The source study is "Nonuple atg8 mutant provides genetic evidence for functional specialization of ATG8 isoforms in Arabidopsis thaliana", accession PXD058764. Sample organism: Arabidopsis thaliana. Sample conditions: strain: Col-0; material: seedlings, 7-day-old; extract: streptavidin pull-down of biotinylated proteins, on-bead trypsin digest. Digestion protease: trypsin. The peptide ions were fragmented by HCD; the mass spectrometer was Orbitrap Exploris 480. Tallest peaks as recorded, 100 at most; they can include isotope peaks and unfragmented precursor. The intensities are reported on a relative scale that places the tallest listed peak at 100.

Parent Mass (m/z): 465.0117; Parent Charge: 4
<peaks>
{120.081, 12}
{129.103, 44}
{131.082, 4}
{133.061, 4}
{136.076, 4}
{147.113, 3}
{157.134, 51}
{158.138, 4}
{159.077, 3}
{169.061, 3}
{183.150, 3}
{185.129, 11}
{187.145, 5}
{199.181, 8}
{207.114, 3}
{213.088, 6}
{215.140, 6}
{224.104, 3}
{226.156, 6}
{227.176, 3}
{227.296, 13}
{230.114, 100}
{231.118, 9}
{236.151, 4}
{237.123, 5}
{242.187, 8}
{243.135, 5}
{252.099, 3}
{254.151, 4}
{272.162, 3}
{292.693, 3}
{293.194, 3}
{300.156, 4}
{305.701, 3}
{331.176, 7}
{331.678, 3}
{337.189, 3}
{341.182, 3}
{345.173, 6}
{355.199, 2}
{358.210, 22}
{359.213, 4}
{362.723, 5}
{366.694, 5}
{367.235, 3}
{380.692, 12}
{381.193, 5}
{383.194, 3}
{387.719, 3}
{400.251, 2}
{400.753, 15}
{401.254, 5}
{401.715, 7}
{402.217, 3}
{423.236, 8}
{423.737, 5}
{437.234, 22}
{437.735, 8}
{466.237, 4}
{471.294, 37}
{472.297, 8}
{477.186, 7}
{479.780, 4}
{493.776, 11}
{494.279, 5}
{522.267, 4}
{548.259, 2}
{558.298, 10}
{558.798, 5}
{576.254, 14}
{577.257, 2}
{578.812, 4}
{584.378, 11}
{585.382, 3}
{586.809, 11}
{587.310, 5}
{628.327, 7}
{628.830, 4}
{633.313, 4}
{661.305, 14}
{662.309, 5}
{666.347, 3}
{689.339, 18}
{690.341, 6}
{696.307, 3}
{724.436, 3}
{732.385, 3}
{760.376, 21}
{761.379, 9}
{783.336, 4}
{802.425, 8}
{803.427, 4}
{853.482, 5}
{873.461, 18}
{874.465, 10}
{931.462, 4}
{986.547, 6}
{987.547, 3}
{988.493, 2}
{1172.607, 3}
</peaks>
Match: ALSDHHVLLEGTLLKPN, fairly high
PTMs: none; Chemical formula: C83H137N23O25; Calculated monoisotopic mass: 1856.0156 Da; Error: +1.1 ppm; Bonds covered: 13 of 16; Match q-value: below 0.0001
Peak labels: y1 (133.061), y2 (230.114), y3 (358.210), y4 (471.294), y4(2+) (236.151), y5 (584.378), y5(2+) (292.693), b2 (185.129), b3 (272.162), b6 (661.305), b7 (760.376), b7(2+) (380.692), b8 (873.461), b8(2+) (437.234), b9 (986.547), b9(2+) (493.776), b10(2+) (558.298), b11 (1172.607), b11(2+) (586.809), y2-NH3 (213.088), y3-NH3 (341.182), y7-H2O (724.436), y7-H2O(2+) (362.723), y8-H2O (853.482), b3-H2O (254.151), b12-H2O(2+) (628.327), a2 (157.134), a6 (633.313), a7 (732.385), int GT-CO (131.082), int GT (159.077), int TL-CO (187.145), int LL-CO (199.181), int TL (215.140), int KP (226.156), int LL (227.176), int LK (242.187), int LE (243.135), int LEG (300.156), int SDHH (477.186), a2 iso1 (158.138), y2 iso1 (231.118), y3 iso1 (359.213), b7(2+) iso1 (381.193), b8(2+) iso1 (437.735), y4 iso1 (472.297), b9(2+) iso1 (494.279), b10(2+) iso1 (558.798), y5 iso1 (585.382), b11(2+) iso1 (587.310), b12-H2O(2+) iso1 (628.830), b6 iso1 (662.309), b7 iso1 (761.379), b8 iso1 (874.465), b9 iso1 (987.547)